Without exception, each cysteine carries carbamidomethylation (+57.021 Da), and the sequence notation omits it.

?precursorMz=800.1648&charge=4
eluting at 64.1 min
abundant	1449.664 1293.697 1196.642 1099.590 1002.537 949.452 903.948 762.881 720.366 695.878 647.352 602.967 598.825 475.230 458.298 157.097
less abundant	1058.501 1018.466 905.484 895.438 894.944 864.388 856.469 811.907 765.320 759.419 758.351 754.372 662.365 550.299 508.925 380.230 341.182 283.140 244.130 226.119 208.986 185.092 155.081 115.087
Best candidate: SPPGKPQGPPPQGGNQPQGPPPPPGKPQGPPPQ picked at isotope +1 (confidence 0.90)
Modified residues: none
Molecular formula: C143H218N42O42
Monoisotopic mass: 3195.6214 Da
Precursor neutral mass: 3196.630 Da (M+1 peak)
Order not fixed by the main ion series: S1-P2, P3-Q16, P17-G19, G25-K26, P27-P30, P32-Q33
Matched peaks: 1099.59 y11; 762.88 b16(2+); 1002.54 y10; 1196.64 y12; 903.95 b19(2+); 647.35 y13(2+); 1293.70 y13; 720.37 y7; 598.83 y12(2+); 157.10 a2; 695.88 y14(2+); 226.12 y2-H2O; 895.44 b19-NH3(2+); 380.23 PPGK internal; 341.18 y3; 283.14 PQG internal; 185.09 b2; 550.30 y11(2+); 244.13 y2; 894.94 b19-H2O(2+); 905.48 y9; 754.37 b16-NH3(2+); 155.08 PG internal

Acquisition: Taxon: Homo sapiens. Recorded for this sample: material: stimulated saliva; extract: LysC and trypsin digest; method: nano-LC C18 reversed phase, Q Exactive HF, top12 DDA HCD. Method used for fragmentation: HCD.